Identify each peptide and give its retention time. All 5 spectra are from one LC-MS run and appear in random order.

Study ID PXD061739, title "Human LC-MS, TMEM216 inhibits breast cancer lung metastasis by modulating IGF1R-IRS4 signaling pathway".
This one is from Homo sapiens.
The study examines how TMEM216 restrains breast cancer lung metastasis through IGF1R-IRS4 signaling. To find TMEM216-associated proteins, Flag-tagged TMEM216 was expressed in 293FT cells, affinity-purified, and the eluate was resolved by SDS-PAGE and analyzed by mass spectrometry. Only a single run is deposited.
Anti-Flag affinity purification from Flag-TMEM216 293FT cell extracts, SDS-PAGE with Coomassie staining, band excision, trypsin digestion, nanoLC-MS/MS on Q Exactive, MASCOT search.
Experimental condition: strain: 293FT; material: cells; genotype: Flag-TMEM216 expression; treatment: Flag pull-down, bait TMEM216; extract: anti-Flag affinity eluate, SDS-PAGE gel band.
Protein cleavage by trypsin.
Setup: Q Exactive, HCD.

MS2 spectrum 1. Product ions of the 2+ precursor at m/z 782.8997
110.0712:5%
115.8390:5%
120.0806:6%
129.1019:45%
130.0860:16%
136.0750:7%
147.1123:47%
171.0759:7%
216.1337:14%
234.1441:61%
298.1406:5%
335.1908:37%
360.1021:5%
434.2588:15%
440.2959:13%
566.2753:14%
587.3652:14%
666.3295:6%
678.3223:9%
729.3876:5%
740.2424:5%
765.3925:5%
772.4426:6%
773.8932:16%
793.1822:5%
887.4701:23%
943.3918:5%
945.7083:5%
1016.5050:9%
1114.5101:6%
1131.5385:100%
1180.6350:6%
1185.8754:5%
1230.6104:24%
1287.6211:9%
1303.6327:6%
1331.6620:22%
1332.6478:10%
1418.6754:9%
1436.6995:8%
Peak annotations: {"147.1123": "y1", "234.1441": "y2", "335.1908": "y3", "434.2588": "y4", "678.3223": "y6", "440.2959": "b4", "587.3652": "b5", "772.4426": "b7", "887.4701": "b8", "1016.5050": "b9", "1131.5385": "b10", "566.2753": "b10 2+", "1230.6104": "b11", "1331.6620": "b12", "666.3295": "b12 2+", "1418.6754": "b13", "129.1019": "y1-H2O", "130.0860": "y1-NH3", "216.1337": "y2-H2O", "1114.5101": "b10-NH3", "773.8932": "prec-H2O 2+", "360.1021": "int DED", "120.0806": "immonium F"}
Best match: RIGIFGQDEDVTSK
Est. probability: 0.99
Close rivals: nothing close
Elution time: 30.1 minutes

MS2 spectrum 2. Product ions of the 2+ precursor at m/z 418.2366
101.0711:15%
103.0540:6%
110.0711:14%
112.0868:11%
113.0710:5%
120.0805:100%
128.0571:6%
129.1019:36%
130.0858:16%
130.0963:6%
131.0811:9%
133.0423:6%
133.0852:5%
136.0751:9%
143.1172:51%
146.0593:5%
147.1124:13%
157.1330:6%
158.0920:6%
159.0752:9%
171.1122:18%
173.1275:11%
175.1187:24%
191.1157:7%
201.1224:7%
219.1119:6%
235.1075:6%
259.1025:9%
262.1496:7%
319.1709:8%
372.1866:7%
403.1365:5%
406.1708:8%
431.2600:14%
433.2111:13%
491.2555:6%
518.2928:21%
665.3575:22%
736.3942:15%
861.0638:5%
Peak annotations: {"147.1124": "y1", "431.2600": "y4", "518.2928": "y5", "665.3575": "y6", "736.3942": "y7", "171.1122": "b2", "129.1019": "y1-H2O", "130.0858": "y1-NH3", "143.1172": "a2", "191.1157": "int AF-CO", "219.1119": "int AF", "235.1075": "int FS", "259.1025": "int SGN", "372.1866": "int SGNI", "406.1708": "int FSGN", "120.0805": "immonium F"}
Best match: VAFSGNIK
Est. probability: 0.99
Close rivals: nothing close
Elution time: 21.6 minutes

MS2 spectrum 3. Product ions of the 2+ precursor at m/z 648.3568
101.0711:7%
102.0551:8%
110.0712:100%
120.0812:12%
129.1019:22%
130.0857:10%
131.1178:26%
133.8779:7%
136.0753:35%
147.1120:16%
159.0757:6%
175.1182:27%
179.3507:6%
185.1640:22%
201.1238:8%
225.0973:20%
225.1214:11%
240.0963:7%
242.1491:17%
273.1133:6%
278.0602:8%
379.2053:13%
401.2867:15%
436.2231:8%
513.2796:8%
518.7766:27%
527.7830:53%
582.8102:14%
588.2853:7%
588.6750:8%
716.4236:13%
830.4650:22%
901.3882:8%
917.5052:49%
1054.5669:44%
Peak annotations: {"175.1182": "y1", "401.2867": "y3", "716.4236": "y6", "830.4650": "y7", "917.5052": "y8", "1054.5669": "y9", "527.7830": "y9 2+", "242.1491": "b2", "379.2053": "b3", "518.7766": "y9-H2O 2+", "582.8102": "y10-H2O 2+", "225.1214": "b2-NH3", "201.1238": "int SL", "225.0973": "int HS", "101.0711": "immonium Q", "110.0712": "immonium H"}
Best match: LQHSNSLDLLR
Est. probability: 0.99
Close rivals: nothing close
Elution time: 28.5 minutes

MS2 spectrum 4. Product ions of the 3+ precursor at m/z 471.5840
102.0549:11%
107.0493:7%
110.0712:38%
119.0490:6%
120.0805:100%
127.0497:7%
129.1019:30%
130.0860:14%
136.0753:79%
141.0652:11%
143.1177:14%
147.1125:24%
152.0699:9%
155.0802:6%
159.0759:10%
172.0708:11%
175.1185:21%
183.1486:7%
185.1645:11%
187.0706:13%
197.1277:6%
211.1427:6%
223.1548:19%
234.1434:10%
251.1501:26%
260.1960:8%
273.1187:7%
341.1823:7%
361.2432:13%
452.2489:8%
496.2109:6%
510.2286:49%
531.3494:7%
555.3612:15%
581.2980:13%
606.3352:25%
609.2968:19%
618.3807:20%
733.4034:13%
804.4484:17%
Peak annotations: {"147.1125": "y1", "260.1960": "y2", "361.2432": "y3", "531.3494": "y5", "618.3807": "y6", "733.4034": "y7", "804.4484": "y8", "251.1501": "b2", "510.2286": "b5", "609.2968": "b6", "129.1019": "y1-H2O", "130.0860": "y1-NH3", "223.1548": "a2", "110.0712": "immonium H"}
Best match: HISDGVADSGLTLK
Est. probability: 0.99
Close rivals: nothing close
Elution time: 27.5 minutes

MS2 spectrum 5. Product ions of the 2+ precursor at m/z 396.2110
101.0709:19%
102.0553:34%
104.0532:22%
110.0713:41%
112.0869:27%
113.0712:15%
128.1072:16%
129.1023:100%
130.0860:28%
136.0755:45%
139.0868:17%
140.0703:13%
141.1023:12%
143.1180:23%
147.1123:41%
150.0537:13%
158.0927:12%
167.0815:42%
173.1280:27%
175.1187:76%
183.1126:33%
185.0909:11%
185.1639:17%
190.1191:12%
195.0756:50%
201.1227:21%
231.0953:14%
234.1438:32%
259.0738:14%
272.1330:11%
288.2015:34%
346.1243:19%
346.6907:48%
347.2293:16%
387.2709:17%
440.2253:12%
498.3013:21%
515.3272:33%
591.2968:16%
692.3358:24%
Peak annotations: {"147.1123": "y1", "234.1438": "y2", "347.2293": "y3", "591.2968": "y5", "201.1227": "b2", "129.1023": "y1-H2O", "130.0860": "y1-NH3", "183.1126": "b2-H2O", "173.1280": "a2", "346.1243": "int TED", "102.0553": "immonium E"}
Best match: VTEDLSK
Est. probability: 0.98
Close rivals: nothing close
Elution time: 9.8 minutes